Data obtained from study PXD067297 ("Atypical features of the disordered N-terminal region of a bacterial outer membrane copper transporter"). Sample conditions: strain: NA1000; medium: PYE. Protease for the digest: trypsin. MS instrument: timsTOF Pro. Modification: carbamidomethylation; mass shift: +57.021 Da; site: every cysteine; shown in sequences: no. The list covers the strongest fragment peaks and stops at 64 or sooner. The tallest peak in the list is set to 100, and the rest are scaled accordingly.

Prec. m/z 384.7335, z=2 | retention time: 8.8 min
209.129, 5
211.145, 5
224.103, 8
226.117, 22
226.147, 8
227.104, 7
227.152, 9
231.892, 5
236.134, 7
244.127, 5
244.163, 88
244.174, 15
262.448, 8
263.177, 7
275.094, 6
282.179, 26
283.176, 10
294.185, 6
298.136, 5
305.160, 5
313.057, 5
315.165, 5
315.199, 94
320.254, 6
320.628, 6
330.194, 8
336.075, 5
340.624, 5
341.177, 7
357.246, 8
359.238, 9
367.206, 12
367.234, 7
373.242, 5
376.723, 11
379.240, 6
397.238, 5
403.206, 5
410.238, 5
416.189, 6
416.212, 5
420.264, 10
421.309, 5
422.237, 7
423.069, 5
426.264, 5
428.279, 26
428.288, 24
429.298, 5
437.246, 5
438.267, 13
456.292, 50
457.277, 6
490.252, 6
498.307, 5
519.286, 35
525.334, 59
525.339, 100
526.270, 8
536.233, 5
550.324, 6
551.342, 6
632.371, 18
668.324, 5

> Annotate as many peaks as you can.
b2-H2O: 226.117
b2-NH3: 227.104
b2: 244.127
y2: 244.163
y5++: 263.177
PIA internal: 282.179
y3: 315.199
b3: 341.177
y4: 428.288
b4-NH3: 437.246
y5: 525.339

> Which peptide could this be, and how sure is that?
{"DKPIAPK": "probable"}

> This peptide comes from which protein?
Cobalt-zinc-cadmium resistance protein czcB (CCNA_02472, A0A0H3CAR0), residues 83 to 89.